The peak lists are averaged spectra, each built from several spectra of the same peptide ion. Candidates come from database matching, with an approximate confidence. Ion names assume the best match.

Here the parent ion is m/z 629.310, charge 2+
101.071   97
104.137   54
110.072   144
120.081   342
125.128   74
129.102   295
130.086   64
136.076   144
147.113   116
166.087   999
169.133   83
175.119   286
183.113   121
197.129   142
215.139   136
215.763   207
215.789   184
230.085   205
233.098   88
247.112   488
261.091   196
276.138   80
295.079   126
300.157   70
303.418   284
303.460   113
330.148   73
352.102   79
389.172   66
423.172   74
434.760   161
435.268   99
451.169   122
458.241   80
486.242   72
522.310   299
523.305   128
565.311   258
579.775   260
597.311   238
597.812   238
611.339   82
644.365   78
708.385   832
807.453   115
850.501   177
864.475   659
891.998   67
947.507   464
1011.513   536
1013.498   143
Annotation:
175.12: y1 +R
435.27: y3 +FL
708.39: y5 +WS
807.45: y6 +V
864.48: y7 +G
1011.51: y8 +M[Oxidation]
579.78: y9^2+ +M[Oxidation]
247.11: b2 +VM[Oxidation]
451.17: b4 +M[Oxidation]G
947.51: y8-CH4SO
183.11: b2-CH4SO
330.15: b3-CH4SO
486.24: b5-CH4SO
423.17: a4
597.31: p-CH4SO^2+
352.10: int M[Oxidation]M[Oxidation]G
120.08: imm. F
597.81: p-CH4SO^2+ M+1
Candidate sequences:
* VM[Oxidation]M[Oxidation]GVWSFLR - very strong, 99%
PTMs: oxidation on M2 and oxidation on M3; Elemental formula: C57H88N14O14S2; Theoretical neutral mass: 1256.6046 Da; Explained intensity: 48%; Cleavages seen: 7 of 9; Source protein: 3-octaprenyl-4-hydroxybenzoate carboxy-lyase (ubiD, P0AAB4); Taxon: Escherichia coli; Residues whose order the peaks leave open: W6-S7, F8-L9

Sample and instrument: Taxon: Escherichia coli. These are HCD spectra.